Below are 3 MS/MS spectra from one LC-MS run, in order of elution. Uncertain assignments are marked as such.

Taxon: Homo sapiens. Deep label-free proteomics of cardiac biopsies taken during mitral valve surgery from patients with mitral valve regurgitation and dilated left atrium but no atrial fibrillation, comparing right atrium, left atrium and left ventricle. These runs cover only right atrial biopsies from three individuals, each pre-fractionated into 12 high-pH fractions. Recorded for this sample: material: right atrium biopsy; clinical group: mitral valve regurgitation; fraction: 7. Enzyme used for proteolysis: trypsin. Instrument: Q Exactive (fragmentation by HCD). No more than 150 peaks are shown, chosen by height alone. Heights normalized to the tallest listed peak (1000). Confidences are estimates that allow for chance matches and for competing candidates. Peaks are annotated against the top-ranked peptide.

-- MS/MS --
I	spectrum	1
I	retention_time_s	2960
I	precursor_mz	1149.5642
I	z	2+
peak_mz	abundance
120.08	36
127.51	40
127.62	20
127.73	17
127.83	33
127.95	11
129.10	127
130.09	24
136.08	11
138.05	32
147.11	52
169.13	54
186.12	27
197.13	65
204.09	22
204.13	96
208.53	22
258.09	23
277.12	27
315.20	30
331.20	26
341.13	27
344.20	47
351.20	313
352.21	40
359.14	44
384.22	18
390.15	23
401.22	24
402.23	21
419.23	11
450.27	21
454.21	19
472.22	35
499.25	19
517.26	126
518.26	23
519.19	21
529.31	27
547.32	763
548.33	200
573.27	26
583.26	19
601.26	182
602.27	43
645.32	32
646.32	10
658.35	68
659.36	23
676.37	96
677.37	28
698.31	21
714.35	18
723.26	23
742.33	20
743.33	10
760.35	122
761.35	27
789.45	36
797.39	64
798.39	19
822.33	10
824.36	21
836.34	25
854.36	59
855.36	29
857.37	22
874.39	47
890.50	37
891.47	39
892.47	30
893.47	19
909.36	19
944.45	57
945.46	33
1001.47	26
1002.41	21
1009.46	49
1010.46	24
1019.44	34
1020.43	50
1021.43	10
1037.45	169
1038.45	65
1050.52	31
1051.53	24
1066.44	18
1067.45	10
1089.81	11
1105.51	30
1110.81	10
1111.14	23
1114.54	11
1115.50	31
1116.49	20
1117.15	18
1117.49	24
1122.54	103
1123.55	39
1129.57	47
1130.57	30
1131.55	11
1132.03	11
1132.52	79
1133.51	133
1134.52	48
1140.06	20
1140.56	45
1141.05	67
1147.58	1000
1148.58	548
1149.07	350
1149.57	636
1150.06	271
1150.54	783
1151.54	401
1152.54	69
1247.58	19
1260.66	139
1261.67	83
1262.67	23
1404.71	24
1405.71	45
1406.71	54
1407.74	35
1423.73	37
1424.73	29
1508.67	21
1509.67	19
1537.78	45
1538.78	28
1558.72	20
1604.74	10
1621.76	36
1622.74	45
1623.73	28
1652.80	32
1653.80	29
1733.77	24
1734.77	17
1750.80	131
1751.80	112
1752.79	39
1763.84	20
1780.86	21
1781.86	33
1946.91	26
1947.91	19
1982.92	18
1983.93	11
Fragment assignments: 147.11: y1 +K, 204.13: y2 +G, 351.20: y3 +F, 450.27: y4 +V, 547.32: y5 +P, 676.37: y6 +E, 789.45: y7 +L, 890.50: y8 +T, 1050.52: y9 +C(cam), 1147.58: y10 +P, 1260.66: y11 +I, 1423.73: y12 +Y, 1537.78: y13 +N, 1652.80: y14 +D, 1780.86: y15 +Q, 1982.92: y17 +SD, 315.20: b3 +KSV, 402.23: b4 +S, 517.26: b5 +D, 645.32: b6 +Q, 760.35: b7 +D, 874.39: b8 +N, 1037.45: b9 +Y, 1508.67: b13, 1621.76: b14 +L, 1750.80: b15 +E, 1946.91: b17 +PV, 129.10: y1-H2O, 130.09: y1-NH3, 186.12: y2-H2O, 658.35: y6-H2O, 1129.57: y10-H2O, 1405.71: y12-H2O, 1406.71: y12-NH3, 1763.84: y15-NH3, 384.22: b4-H2O, 499.25: b5-H2O, 742.33: b7-H2O, 743.33: b7-NH3, 857.37: b8-NH3, 1019.44: b9-H2O, 1020.43: b9-NH3, 1132.52: b10-H2O, 1133.51: b10-NH3, 1733.77: b15-NH3, 1009.46: a9, 1140.06: prec-H2O^2, 1149.07: prec^2, 169.13: internal PV-CO, 197.13: internal PV, 258.09: internal PC(cam), 341.13: internal PC(cam)T-H2O, 344.20: internal PVF, 359.14: internal PC(cam)T, 401.22: internal PVFG, 472.22: internal IPC(cam)T, 601.26: internal PC(cam)TLE, 698.31: internal PC(cam)TLEP, 120.08: Imm-F, 136.08: Imm-Y, 352.21: y3 isotope, 518.26: b5 isotope, 548.33: y5 isotope, 602.27: internal PC(cam)TLE isotope, 646.32: b6 isotope, 659.36: y6-H2O isotope, 677.37: y6 isotope, 761.35: b7 isotope, 1010.46: a9 isotope, 1021.43: b9-NH3 isotope, 1038.45: b9 isotope, 1051.53: y9 isotope, 1130.57: y10-H2O isotope, 1134.52: b10-NH3 isotope, 1140.56: prec-H2O^2 isotope, 1141.05: prec-H2O^2 2nd isotope, 1148.58: y10 isotope, 1149.57: prec^2 isotope, 1150.06: prec^2 2nd isotope, 1261.67: y11 isotope, 1262.67: y11 2nd isotope, 1424.73: y12 isotope, 1509.67: b13 isotope, 1538.78: y13 isotope, 1653.80: y14 isotope, 1734.77: b15-NH3 isotope, 1751.80: b15 isotope, 1752.79: b15 2nd isotope, 1781.86: y15 isotope, 1947.91: b17 isotope, 1983.93: y17 isotope
Candidate: KSVSDQDNYIPC(cam)TLEPVFGK as its M+1 isotope (confidence 0.99)
Cleavages seen: 17 of 19 | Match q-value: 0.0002 | Taxon: Homo sapiens | Neutral mass: 2297.114 Da (M+1 peak)

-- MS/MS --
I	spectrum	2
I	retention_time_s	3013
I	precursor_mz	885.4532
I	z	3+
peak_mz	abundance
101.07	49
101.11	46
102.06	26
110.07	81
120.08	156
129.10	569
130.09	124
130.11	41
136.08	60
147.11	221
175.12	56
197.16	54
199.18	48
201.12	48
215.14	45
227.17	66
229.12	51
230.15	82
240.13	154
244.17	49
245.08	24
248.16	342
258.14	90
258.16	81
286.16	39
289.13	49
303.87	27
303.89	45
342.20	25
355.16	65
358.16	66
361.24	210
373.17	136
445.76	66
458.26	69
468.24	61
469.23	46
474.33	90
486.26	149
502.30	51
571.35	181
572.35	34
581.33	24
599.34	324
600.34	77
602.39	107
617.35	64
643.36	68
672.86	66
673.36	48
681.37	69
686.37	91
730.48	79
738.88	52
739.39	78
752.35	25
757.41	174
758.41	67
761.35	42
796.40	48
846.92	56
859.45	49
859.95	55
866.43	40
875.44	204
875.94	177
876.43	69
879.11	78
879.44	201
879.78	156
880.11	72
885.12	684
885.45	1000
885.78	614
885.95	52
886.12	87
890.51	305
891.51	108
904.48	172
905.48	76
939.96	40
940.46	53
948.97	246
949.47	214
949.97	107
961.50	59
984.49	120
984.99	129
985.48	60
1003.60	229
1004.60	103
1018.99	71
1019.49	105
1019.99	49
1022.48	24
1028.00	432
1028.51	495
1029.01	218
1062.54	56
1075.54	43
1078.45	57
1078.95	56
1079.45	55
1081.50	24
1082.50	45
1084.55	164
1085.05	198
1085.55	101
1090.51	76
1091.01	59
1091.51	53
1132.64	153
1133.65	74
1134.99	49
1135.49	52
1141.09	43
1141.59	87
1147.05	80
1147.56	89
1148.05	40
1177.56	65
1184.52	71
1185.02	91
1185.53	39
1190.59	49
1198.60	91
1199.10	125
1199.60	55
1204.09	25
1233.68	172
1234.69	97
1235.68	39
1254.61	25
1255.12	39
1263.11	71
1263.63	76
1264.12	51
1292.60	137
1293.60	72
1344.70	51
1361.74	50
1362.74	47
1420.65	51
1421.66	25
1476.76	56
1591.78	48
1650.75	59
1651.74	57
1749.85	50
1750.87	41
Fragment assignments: 147.11: y1 +K, 248.16: y2 +T, 361.24: y3 +L, 474.33: y4 +I, 602.39: y5 +Q, 730.48: y6 +K, 890.51: y7 +C(cam), 445.76: y7^2, 1003.60: y8 +I, 502.30: y8^2, 1132.64: y9 +E, 1233.68: y10 +T, 617.35: y10^2, 1361.74: y11 +Q, 681.37: y11^2, 1476.76: y12 +D, 738.88: y12^2, 1591.78: y13 +D, 796.40: y13^2, 846.92: y14^2 +T, 1749.85: y15 +G, 875.44: y15^2, 948.97: y16^2 +F, 984.49: y17^2 +A, 1028.00: y18^2 +S, 1084.55: y19^2 +I, 1141.09: y20^2 +L, 1198.60: y21^2 +D, 1263.11: y22^2 +E, 258.14: b2 +KE, 373.17: b3 +D, 486.26: b4 +L, 599.34: b5 +I, 686.37: b6 +S, 757.41: b7 +A, 904.48: b8 +F, 961.50: b9 +G, 1062.54: b10 +T, 1177.56: b11 +D, 1292.60: b12 +D, 1420.65: b13 +Q, 761.35: b14^2 +T, 1650.75: b15 +E, 1090.51: b19^2, 1147.05: b20^2 +I, 129.10: y1-H2O, 130.09: y1-NH3, 672.86: y11-NH3^2, 866.43: y15-H2O^2, 939.96: y16-H2O^2, 940.46: y16-NH3^2, 1018.99: y18-H2O^2, 1019.49: y18-NH3^2, 1075.54: y19-H2O^2, 1254.61: y22-NH3^2, 240.13: b2-H2O, 355.16: b3-H2O, 468.24: b4-H2O, 469.23: b4-NH3, 581.33: b5-H2O, 739.39: b7-H2O, 752.35: b14-H2O^2, 1081.50: b19-H2O^2, 101.11: a1, 230.15: a2, 458.26: a4, 571.35: a5, 879.11: prec-H2O^3, 879.44: prec-NH3^3, 885.12: prec^3, 199.18: internal LI-CO, 201.12: internal IS, 215.14: internal LT, 227.17: internal LI, 229.12: internal DL, 245.08: internal ED, 289.13: internal C(cam)K, 342.20: internal DLI, 358.16: internal EDL, 101.07: Imm-Q, 102.06: Imm-E, 120.08: Imm-F, 130.11: y1-H2O isotope, 572.35: a5 isotope, 600.34: b5 isotope, 673.36: y11-NH3^2 isotope, 758.41: b7 isotope, 875.94: y15^2 isotope, 879.78: prec-NH3^3 isotope, 880.11: prec-NH3^3 2nd isotope, 885.45: prec^3 isotope, 885.78: prec^3 2nd isotope, 886.12: prec^3 3rd isotope, 891.51: y7 isotope, 905.48: b8 isotope, 949.47: y16^2 isotope, 949.97: y16^2 2nd isotope, 984.99: y17^2 isotope, 1004.60: y8 isotope, 1019.99: y18-NH3^2 isotope, 1028.51: y18^2 isotope, 1029.01: y18^2 2nd isotope, 1085.05: y19^2 isotope, 1085.55: y19^2 2nd isotope, 1091.01: b19^2 isotope, 1091.51: b19^2 2nd isotope, 1133.65: y9 isotope, 1141.59: y20^2 isotope, 1147.56: b20^2 isotope, 1199.10: y21^2 isotope, 1199.60: y21^2 2nd isotope, 1234.69: y10 isotope, 1255.12: y22-NH3^2 isotope, 1293.60: b12 isotope, 1362.74: y11 isotope, 1421.66: b13 isotope, 1651.74: b15 isotope
Candidate: KEDLISAFGTDDQTEIC(cam)KQILTK as its M+1 isotope (confidence 0.99)
Cleavages seen: 22 of 22 | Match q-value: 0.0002 | Taxon: Homo sapiens | Neutral mass: 2653.338 Da (M+1 peak)

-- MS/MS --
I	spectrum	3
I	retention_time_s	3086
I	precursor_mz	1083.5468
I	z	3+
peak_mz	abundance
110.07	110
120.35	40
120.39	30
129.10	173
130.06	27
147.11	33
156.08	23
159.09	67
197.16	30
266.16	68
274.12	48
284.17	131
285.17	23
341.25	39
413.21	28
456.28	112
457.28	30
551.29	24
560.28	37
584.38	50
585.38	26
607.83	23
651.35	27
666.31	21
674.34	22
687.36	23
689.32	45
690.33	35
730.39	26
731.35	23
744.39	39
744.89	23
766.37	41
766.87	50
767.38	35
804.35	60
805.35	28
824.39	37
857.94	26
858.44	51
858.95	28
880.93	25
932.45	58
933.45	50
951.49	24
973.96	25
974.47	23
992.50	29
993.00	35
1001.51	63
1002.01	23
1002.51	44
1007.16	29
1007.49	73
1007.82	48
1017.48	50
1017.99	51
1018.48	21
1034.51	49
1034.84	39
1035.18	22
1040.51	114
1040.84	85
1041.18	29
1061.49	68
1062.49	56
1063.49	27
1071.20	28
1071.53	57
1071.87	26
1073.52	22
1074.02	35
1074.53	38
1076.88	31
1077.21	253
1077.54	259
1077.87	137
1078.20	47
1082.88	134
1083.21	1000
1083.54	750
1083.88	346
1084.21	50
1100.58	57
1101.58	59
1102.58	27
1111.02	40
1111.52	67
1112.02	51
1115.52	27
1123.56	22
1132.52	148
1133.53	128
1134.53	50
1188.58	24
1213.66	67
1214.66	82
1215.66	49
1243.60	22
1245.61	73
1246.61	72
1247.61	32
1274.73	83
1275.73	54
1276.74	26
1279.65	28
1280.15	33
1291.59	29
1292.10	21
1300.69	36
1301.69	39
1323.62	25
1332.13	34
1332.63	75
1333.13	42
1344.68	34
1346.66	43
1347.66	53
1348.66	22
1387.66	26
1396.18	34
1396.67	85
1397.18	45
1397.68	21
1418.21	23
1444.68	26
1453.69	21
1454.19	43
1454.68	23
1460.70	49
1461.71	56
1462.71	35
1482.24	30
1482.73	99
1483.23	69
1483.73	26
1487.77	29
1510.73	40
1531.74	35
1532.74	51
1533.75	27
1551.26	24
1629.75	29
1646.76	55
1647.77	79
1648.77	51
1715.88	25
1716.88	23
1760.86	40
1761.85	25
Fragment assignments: 1460.70: y11, 1531.74: y12 +A, 766.37: y12^2, 973.96: y15^2 +QTW, 1017.48: y16^2 +S, 1074.02: y17^2 +I, 1245.61: y20^2 +ITE, 1100.58: b10, 1213.66: b11 +I, 1300.69: b12 +S, 1715.88: b15 +QTW, 858.44: b15^2, 1001.51: b18-NH3^2, 1076.88: prec-H2O^3, 1077.21: prec-NH3^3, 1082.88: prec^3, 341.25: internal KVI, 110.07: Imm-H, 159.09: Imm-W, 766.87: y12^2 isotope, 767.38: y12^2 2nd isotope, 858.95: b15^2 isotope, 974.47: y15^2 isotope, 1002.01: b18-NH3^2 isotope, 1002.51: b18-NH3^2 2nd isotope, 1017.99: y16^2 isotope, 1018.48: y16^2 2nd isotope, 1074.53: y17^2 isotope, 1077.54: prec-NH3^3 isotope, 1077.87: prec-NH3^3 2nd isotope, 1078.20: prec-NH3^3 3rd isotope, 1083.21: prec^3 isotope, 1083.54: prec^3 2nd isotope, 1083.88: prec^3 3rd isotope, 1101.58: b10 isotope, 1102.58: b10 2nd isotope, 1214.66: b11 isotope, 1215.66: b11 2nd isotope, 1301.69: b12 isotope, 1461.71: y11 isotope, 1462.71: y11 2nd isotope, 1532.74: y12 isotope, 1533.75: y12 2nd isotope, 1716.88: b15 isotope
Candidate: ELGTEKVITEISQTWATMKFSYEVHYR as its M+2 isotope (confidence 0.60)
Neutral mass: 3247.619 Da (M+2 peak)